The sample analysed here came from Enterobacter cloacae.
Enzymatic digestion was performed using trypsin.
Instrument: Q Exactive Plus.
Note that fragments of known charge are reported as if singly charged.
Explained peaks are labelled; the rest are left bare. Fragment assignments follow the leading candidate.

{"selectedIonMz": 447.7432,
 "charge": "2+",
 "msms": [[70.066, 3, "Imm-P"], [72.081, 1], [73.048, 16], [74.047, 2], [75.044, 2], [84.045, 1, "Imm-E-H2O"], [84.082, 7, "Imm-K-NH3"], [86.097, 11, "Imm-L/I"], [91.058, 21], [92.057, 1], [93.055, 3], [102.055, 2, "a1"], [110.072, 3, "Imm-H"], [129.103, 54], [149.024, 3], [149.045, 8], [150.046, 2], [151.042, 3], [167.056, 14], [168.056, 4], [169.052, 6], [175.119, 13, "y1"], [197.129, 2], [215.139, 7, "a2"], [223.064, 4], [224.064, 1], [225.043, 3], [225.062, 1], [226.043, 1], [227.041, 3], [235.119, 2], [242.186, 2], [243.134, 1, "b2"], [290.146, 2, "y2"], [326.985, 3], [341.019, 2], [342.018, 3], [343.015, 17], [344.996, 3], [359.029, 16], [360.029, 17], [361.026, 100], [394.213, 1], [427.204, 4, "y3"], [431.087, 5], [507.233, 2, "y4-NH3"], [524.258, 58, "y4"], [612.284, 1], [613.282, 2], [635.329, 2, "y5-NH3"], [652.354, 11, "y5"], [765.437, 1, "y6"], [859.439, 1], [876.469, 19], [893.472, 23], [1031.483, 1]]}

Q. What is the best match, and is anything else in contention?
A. ELKPHDR, 99%